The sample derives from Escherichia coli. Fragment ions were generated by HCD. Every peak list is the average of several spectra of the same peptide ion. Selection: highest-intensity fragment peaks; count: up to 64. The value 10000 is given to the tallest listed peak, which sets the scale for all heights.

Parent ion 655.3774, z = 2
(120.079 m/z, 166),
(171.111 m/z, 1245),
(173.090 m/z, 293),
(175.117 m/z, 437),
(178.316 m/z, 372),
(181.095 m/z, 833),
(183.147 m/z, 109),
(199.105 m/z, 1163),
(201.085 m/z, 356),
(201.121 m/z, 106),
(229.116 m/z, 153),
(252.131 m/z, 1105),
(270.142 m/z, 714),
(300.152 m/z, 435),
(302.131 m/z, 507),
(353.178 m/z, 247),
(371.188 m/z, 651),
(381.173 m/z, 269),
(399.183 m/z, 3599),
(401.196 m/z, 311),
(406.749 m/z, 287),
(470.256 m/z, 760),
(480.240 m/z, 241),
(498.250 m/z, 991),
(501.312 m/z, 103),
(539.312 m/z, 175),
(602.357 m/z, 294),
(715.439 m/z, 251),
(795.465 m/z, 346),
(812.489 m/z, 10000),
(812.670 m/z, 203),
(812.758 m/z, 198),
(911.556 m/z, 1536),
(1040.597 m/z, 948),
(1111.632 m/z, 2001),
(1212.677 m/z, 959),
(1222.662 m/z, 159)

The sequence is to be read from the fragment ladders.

The precursor is at m/z 655.3774, its charge is 2+, and its neutral mass is 1308.740 Da.

y series read C-terminus first; origin at water plus a proton (19.018):
y1 175.117: +156.099 = R
y(n) 501.312: +326.195 = a gap, left open
y(n) 602.357: +101.045 = T
y(n) 715.439: +113.082 = L/I
y(n) 812.489: +97.050 = P
y(n) 911.556: +99.067 = V
y(n) 1040.597: +129.041 = E
y(n) 1111.632: +71.035 = A
y(n) 1212.677: +101.045 = T
From the final y ion to the whole peptide (MH+): 97.07 = P

Series: b; read from: N-terminus; start: a proton (1.007):
b2 199.105: +198.098 = a gap (could be P + T, in either order)
b3 270.142: +71.037 = A
b4 399.183: +129.041 = E
b5 498.250: +99.067 = V

Together the steps give PTAEVPLT{326.195}R, with each open stretch written as its mass. Mass does not tell L from I, so L stands for either.

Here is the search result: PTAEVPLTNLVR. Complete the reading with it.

The gap of 326.195 is NLV, calculated 326.195.
The whole peptide comes to 1308.740 Da, against 1308.740 measured.

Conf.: 0.99
Peaks accounted for:
171.111 a2
173.090 int(TA)
175.117 y1
181.095 b2-H2O
199.105 b2
201.085 int(AE)
201.121 int(EV-CO)
229.116 int(EV)
252.131 b3-H2O
270.142 b3
300.152 int(AEV)
302.131 int(TAE)
371.188 a4
381.173 b4-H2O
399.183 b4
401.196 int(TAEV)
406.749 y7++
470.256 a5
480.240 b5-H2O
498.250 b5
501.312 y4
539.312 int(PLTNL)
602.357 y5
715.439 y6
795.465 y7-NH3
812.489 y7
911.556 y8
1040.597 y9
1111.632 y10
1212.677 y11